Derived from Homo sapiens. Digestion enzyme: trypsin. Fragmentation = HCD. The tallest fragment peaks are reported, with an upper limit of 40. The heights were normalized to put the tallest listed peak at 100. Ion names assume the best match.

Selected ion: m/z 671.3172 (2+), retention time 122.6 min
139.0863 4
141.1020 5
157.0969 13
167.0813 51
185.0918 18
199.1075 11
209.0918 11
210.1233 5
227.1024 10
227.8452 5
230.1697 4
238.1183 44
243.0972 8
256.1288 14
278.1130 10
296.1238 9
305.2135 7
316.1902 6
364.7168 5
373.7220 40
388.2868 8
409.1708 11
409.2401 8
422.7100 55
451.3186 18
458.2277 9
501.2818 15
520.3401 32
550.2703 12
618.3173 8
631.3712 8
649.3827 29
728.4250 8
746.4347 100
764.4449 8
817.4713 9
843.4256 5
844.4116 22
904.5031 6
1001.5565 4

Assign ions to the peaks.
{"internal-PS-CO": 157.10, "internal-PS-H2O": 167.08, "internal-PS": 185.09, "internal-EP-CO": 199.11, "internal-EP-H2O": 209.09, "internal-EP": 227.10, "internal-PSA-H2O": 238.12, "b2+": 243.10, "internal-PSA": 256.13, "intact tag": 305.21, "y4-H3PO4++": 373.72, "b4-H2O+": 409.17, "y5-H3PO4++": 409.24, "y4++": 422.71, "y1+": 451.32, "y5++": 458.23, "y7-H3PO4++": 501.28, "y2-H3PO4+": 520.34, "y7++": 550.27, "y2+": 618.32, "y3-H3PO4+": 649.38, "y4-H3PO4+": 746.43, "y5-H3PO4+": 817.47, "y4+": 844.41, "y6-H3PO4+": 904.50, "y7-H3PO4+": 1001.56}

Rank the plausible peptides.
#1 [Acetyl]-AEPSAPES[Phospho]K[TMTpro]: very strong

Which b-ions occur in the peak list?
b2.

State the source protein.
Dolichyl-diphosphooligosaccharide--protein glycosyltransferase subunit STT3B (STT3B, Q8TCJ2), residues 2 to 10.

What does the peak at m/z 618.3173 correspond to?
Ion y2+ is the peak at m/z 618.3173: the last 2 residues (SK), charge 1+.